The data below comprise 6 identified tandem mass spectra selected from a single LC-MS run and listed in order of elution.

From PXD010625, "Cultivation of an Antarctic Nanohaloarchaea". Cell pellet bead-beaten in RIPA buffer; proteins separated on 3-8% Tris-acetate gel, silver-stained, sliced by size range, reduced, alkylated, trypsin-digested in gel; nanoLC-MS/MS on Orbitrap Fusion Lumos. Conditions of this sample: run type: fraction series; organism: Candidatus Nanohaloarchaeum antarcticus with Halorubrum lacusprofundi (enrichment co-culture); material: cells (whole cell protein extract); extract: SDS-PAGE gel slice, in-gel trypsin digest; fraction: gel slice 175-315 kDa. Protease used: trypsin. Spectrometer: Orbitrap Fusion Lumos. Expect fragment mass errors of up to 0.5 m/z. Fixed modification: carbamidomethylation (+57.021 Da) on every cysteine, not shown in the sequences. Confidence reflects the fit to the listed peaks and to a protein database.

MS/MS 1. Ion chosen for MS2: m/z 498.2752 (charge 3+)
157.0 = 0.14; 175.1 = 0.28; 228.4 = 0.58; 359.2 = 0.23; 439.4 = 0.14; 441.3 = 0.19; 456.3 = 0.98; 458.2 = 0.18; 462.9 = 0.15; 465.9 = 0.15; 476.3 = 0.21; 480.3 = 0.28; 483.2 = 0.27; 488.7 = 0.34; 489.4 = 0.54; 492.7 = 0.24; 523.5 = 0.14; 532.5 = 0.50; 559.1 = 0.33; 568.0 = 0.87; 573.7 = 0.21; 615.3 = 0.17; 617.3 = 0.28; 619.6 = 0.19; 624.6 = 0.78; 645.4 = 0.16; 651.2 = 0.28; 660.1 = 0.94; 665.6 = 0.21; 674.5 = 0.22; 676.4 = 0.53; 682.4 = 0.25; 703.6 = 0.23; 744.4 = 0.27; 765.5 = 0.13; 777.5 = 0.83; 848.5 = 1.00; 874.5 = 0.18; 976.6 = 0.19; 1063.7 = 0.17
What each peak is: 157.0 [b2-H2O+ or y1-H2O+], 175.1 [y1+ or b2+], 359.2 [b4+ or y3+], 439.4 [y4-NH3+], 456.3 [y4+], 480.3 [y9-NH3++ or y9-H2O++], 488.7 [y9++], 492.7 [prec-H2O+++], 523.5 [y10-H2O++], 532.5 [y10++], 568.0 [y11++ or b12++], 624.6 [y12++ or b13++], 645.4 [b7+], 660.1 [y13++ or b14++], 676.4 [y6+], 703.6 [y14++], 777.5 [y7+], 848.5 [y8+], 874.5 [b10+], 976.6 [y9+], 1063.7 [y10+]
Top hit: SSALASKATGYPIAR
Probability: 99%
Intensity explained: 65%

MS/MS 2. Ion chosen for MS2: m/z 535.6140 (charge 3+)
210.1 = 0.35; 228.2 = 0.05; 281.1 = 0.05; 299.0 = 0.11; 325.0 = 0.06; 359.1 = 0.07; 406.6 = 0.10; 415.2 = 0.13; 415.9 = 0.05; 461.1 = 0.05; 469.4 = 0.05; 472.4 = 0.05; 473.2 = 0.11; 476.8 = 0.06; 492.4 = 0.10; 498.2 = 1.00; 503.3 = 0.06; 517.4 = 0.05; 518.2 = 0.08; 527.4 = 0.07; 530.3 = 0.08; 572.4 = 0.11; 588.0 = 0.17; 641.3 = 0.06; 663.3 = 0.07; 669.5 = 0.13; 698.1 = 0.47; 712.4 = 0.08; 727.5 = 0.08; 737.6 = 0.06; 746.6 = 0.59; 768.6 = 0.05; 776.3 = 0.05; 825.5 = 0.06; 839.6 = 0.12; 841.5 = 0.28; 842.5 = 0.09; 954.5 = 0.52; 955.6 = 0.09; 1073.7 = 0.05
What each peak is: 359.1 [y3+], 406.6 [y7-H2O++ or y7-NH3++], 415.2 [y7++], 473.2 [y4+], 498.2 [y13+++], 517.4 [b9++], 572.4 [y5+], 588.0 [y10++], 669.5 [y11++], 698.1 [y12++], 737.6 [y13-H2O++], 746.6 [y13++], 776.3 [b7+], 1073.7 [y9+]
Top hit: IPGYTEDEKVNIAR
Probability: 99%
Intensity explained: 53%

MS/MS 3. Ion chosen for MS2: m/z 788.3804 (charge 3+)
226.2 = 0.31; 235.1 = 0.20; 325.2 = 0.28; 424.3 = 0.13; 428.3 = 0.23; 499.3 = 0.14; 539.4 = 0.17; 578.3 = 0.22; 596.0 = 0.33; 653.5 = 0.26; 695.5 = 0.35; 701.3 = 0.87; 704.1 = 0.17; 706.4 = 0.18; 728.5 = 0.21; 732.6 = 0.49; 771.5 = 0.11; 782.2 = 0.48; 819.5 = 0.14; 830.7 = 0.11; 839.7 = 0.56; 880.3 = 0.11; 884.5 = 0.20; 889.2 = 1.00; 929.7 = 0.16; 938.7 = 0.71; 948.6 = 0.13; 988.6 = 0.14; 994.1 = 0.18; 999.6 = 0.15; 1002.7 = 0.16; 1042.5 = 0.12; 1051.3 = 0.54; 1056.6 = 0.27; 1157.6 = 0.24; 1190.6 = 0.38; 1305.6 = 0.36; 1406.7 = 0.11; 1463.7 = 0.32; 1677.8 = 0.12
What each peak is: 428.3 [y4+], 499.3 [y5+], 728.5 [y7+], 782.2 [prec-H2O+++], 884.5 [y9+], 988.6 [b9+], 999.6 [y10+], 1042.5 [b10-NH3+], 1056.6 [y11+], 1157.6 [y12+]
Top hit: ALQNQGYNVAM(ox)TGDGVNDAPALK
Probability: 90%
Intensity explained: 19%

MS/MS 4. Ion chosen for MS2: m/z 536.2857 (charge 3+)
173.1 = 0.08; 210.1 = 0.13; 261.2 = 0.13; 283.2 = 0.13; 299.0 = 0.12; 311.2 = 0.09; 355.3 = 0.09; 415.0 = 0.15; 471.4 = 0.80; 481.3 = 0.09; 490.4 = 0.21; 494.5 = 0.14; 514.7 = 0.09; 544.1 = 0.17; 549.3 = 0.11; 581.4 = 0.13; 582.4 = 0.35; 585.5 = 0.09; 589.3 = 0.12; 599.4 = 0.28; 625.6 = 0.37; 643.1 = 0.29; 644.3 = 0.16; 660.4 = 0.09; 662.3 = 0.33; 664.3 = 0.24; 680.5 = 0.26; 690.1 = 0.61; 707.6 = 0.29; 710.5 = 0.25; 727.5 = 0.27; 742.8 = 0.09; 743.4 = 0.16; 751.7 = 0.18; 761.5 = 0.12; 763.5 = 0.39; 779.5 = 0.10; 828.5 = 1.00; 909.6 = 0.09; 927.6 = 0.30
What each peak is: 173.1 [b2+], 261.2 [y3+], 415.0 [y8++], 471.4 [y5+], 549.3 [b6-H2O+], 581.4 [y6-H2O+], 582.4 [y6-NH3+], 599.4 [y6+], 662.3 [b7-H2O+], 680.5 [y13-H2O++ or b7+], 710.5 [y7-NH3+], 727.5 [y7+], 761.5 [b8-H2O+], 779.5 [b8+], 828.5 [y8+], 909.6 [y9-H2O+], 927.6 [y9+]
Top hit: ATGSYSLVTQQPLGGK
Probability: 90%
Intensity explained: 52%

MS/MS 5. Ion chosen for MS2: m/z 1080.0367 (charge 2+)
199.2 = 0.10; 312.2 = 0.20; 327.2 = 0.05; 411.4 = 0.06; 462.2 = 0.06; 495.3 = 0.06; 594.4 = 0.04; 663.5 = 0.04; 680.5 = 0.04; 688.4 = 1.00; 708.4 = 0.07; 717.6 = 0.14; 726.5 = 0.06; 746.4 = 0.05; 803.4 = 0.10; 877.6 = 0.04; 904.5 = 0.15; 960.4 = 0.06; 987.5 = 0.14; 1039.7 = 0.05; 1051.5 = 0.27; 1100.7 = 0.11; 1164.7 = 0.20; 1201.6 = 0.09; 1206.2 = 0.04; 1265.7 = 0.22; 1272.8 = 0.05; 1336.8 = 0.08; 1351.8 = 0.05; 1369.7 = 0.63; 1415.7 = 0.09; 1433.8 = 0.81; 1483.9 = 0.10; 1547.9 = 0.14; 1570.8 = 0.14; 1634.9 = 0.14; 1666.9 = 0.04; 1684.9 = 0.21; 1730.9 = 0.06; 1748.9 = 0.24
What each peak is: 199.2 [b2+], 312.2 [b3+], 411.4 [b4+], 462.2 [y4+], 594.4 [b6-H2O+], 688.4 [y6+], 717.6 [y13++], 726.5 [b7+], 803.4 [y7+], 877.6 [b9-NH3+], 904.5 [y8+], 1051.5 [y9+], 1164.7 [y10+], 1265.7 [y11+], 1336.8 [y12+], 1415.7 [y13-H2O+], 1433.8 [y13+], 1547.9 [y14+], 1634.9 [y15+], 1730.9 [y16-H2O+], 1748.9 [y16+]
Top hit: VVLVNSNPATIM(ox)TDPETADR
Probability: 99%
Intensity explained: 67%

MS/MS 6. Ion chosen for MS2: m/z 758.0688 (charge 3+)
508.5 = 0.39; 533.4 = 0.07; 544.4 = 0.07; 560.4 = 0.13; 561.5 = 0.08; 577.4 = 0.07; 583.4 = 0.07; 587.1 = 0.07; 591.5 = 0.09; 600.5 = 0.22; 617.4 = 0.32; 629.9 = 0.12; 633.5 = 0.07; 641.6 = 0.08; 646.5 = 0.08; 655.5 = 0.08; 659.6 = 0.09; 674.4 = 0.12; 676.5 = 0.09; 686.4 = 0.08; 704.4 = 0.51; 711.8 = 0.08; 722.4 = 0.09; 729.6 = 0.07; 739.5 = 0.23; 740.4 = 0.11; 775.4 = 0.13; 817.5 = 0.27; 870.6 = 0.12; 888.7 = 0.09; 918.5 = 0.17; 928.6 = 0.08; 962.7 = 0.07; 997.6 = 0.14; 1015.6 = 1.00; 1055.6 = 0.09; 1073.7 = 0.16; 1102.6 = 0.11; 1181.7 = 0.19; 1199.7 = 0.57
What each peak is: 508.5 [y10++], 533.4 [a6+], 560.4 [y5+], 591.5 [y12-H2O++], 600.5 [y12++], 617.4 [y6+], 646.5 [a7+], 655.5 [y13-H2O++], 674.4 [b7+], 686.4 [y7-H2O+], 704.4 [y7+], 775.4 [b8+], 817.5 [y8+], 870.6 [b9-H2O+], 888.7 [b9+], 918.5 [y9+], 997.6 [y10-H2O+], 1015.6 [y10+], 1055.6 [b11-H2O+], 1073.7 [b11+], 1102.6 [y11+], 1181.7 [y12-H2O+], 1199.7 [y12+]
Top hit: AVGLGYLTLGQPSPTLSGGEAQR
Probability: 99%
Intensity explained: 77%